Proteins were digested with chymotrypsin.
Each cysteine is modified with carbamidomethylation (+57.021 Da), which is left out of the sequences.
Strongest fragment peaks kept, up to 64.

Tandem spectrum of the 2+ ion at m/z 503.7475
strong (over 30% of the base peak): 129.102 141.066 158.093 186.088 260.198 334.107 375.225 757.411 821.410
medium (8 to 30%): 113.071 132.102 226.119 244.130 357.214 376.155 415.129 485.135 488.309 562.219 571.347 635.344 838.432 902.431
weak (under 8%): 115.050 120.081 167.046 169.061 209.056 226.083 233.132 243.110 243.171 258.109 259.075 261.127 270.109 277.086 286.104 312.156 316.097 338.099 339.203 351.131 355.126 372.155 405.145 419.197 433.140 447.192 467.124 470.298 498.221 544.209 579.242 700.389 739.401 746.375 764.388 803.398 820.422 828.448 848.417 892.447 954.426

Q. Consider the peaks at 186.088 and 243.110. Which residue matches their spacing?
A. The step is 57.022; glycine (G) has residue mass 57.021 and matches it.

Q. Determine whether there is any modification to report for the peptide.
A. Yes, this peptide has oxidation on M5.

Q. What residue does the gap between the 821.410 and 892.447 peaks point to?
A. Observed difference: 71.037. Matching residue: alanine (A). Residue mass: 71.037.

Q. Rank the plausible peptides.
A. NAGEM[Oxidation]IDKL
Confidence in the match: 99%

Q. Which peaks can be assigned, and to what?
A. a2 (158.093), b2 (186.088), y7 (821.410), y2 (260.198), internal GEM[Oxidation] (334.107), y7-CH4SO (757.411), y3 (375.225), internal DK (244.130), y5 (635.344), y4 (488.309), internal M[Oxidation]ID (376.155), y3-H2O (357.214), y1 (132.102), y5-CH4SO (571.347), y8-CH4SO (828.448), internal M[Oxidation]I-CO (233.132), b2-NH3 (169.061), internal EM[Oxidation]-H2O (259.075), y8 (892.447), internal EM[Oxidation] (277.086), y6 (764.388), internal AGEM[Oxidation] (405.145), internal M[Oxidation]I (261.127), y2-NH3 (243.171), internal GEM[Oxidation]-H2O (316.097), internal GEM[Oxidation]I (447.192), internal AGE (258.109), b3 (243.110), y7-H2O (803.398), b4 (372.155), b3-NH3 (226.083), y6-CH4SO (700.389), y6-H2O (746.375), y4-H2O (470.298), b4-NH3 (355.126)

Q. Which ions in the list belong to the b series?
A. b2, b3 and b4.